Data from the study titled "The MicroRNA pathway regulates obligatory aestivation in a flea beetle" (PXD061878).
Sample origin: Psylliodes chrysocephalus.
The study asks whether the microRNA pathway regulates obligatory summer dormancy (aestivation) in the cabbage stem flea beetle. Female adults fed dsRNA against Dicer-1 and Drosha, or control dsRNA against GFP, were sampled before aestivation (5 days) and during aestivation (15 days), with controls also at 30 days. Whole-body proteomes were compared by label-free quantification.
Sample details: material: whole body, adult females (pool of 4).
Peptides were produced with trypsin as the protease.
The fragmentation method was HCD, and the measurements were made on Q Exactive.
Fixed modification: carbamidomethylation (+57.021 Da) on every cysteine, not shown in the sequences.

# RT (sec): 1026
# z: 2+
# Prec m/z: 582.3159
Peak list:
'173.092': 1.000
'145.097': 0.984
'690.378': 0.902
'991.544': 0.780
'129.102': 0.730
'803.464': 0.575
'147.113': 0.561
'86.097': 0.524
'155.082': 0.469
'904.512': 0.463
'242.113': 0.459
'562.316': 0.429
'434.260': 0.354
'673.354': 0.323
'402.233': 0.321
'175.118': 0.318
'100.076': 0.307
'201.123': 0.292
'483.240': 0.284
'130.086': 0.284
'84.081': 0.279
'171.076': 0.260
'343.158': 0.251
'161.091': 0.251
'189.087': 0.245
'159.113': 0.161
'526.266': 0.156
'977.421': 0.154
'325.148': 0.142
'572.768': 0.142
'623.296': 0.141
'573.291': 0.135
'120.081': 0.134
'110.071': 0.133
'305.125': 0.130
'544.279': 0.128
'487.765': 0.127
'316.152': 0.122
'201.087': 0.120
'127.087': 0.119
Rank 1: ATSTLQQSSLK [99%]
Chemical formula: C48H86N14O19
Calculated monoisotopic mass: 1162.6194 Da
Explained intensity: 79%
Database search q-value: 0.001
Protein: Heat shock 70 kDa protein cognate 5 (PSYICH_LOCUS1423, A0A9P0G7L8)
Position in protein: 642-652
Species: Psylliodes chrysocephalus
Residues whose order the peaks leave open: A1-T2, S8-L10
What each peak is: immonium K-17 (84.08), immonium L/I (86.10), y1-18 (129.10), y1-17 (130.09), a2 (145.10), y1 (147.11), b2-18 (155.08), int. TS-28 (161.09), int. TS-18 (171.08), b2 (173.09), int. TS (189.09), int. SL (201.12), b3-18 (242.11), b4-18 (343.16), y7^2 (402.23), y4 (434.26), y9-17^2 (487.77), y5 (562.32), y6-17 (673.35), y6 (690.38), y7 (803.46), y8 (904.51), y9 (991.54)